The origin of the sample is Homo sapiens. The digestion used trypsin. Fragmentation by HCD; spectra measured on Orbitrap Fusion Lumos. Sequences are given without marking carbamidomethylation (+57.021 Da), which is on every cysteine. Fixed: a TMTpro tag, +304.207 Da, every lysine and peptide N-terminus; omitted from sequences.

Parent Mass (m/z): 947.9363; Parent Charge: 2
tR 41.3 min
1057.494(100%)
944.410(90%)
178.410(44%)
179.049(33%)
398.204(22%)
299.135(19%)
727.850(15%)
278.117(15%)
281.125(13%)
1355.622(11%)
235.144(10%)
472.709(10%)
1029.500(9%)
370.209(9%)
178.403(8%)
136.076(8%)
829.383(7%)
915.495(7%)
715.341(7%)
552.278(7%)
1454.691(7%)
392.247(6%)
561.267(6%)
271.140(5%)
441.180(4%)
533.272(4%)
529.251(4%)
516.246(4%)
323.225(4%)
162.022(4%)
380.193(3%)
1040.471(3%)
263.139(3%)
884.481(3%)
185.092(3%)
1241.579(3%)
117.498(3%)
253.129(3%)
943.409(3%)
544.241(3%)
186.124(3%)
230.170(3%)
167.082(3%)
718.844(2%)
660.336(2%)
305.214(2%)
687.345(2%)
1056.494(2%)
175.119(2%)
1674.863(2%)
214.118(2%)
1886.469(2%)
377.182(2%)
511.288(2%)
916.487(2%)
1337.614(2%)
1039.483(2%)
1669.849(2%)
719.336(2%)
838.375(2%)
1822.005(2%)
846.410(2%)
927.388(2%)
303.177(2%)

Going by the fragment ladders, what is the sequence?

Precursor m/z 947.9363, charge 2+, neutral mass 1893.858 Da.

y ladder, read from the C-terminal end, beginning with water plus a proton (19.018):
y1 179.049: +160.031 = C(+57.02)
y2 278.117: +99.068 = V
y3 441.180: +163.063 = Y
y? 838.375: +397.195 = unidentified residues
From the final y ion to the whole peptide (MH+): 1056.49 = unidentified residues

Stepping through the b ions from the N-terminus, beginning from a proton (1.007):
b1 392.247: +391.240 = S with the terminal +304.21
b2 552.278: +160.031 = C(+57.02)
b3 715.341: +163.063 = Y
b4 829.383: +114.042 = N
b5 944.410: +115.027 = D
b6 1057.494: +113.084 = L/I
b8 1241.579: +184.085 = tentatively P + S, order unknown
b9 1355.622: +114.043 = N
b10 1454.691: +99.069 = V
From: last b ion; to: whole peptide (MH+ - H2O); difference: 422.16 = unidentified residues

Reading, N- to C-terminus: SCYNDL[gap 184.085]NVYVC (unresolved stretches are given as masses). Any L could be I.

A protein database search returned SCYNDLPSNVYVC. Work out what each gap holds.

184.085: PS, 184.085 by calculation
The peptide's calculated mass is 1893.856 Da.

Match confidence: confident, 99%
Assigned peaks: 179.049 [y1], 278.117 [y2], 441.180 [y3], 838.375 [y7], 392.247 [b1], 552.278 [b2], 715.341 [b3], 829.383 [b4], 944.410 [b5], 1057.494 [b6], 1241.579 [b8], 1355.622 [b9], 1454.691 [b10], 927.388 [b5-NH3], 1039.483 [b6-H2O], 1040.471 [b6-NH3], 1337.614 [b9-H2O], 687.345 [a3], 1029.500 [a6], 167.082 [int(PS-H2O)], 185.092 [int(PS)], 186.124 [int(NV-CO)], 214.118 [int(NV)], 235.144 [int(VY-CO)], 263.139 [int(VY)], 281.125 [int(PSN-H2O)], 299.135 [int(PSN)], 377.182 [int(NVY)], 398.204 [int(PSNV)], 561.267 [int(PSNVY)], 660.336 [int(PSNVYV)], 136.076 [imm Y], 305.214 [intact tag]